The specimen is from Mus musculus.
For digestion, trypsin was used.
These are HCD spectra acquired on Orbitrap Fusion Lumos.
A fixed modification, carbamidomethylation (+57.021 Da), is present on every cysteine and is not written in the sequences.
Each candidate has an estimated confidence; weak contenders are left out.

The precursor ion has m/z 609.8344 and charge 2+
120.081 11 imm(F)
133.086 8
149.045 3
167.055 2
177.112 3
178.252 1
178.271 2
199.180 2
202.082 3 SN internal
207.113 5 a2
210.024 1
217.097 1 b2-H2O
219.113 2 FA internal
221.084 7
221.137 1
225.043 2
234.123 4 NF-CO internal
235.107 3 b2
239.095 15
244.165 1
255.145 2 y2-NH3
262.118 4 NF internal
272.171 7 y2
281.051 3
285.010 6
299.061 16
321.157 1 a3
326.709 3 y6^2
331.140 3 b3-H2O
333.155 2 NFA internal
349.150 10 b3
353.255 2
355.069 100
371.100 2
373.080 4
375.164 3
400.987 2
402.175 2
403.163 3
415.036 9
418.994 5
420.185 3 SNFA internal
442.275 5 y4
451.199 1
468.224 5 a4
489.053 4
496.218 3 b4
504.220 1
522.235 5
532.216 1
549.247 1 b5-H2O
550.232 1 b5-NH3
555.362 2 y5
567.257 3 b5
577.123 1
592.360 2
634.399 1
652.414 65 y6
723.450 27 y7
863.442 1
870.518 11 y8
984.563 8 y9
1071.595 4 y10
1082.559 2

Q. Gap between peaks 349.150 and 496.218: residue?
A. It works out to 147.068, which fits phenylalanine (F) (residue mass 147.068).

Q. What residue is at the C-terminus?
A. Arginine (R)

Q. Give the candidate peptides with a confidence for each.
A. FSNFAPLGIPR
ID confidence: confident

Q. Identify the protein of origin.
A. Cytochrome P450 2A12 (Cyp2a12, P56593), residues 360 to 370; number of other genes with the same peptide: 1.

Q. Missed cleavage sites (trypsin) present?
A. No, none.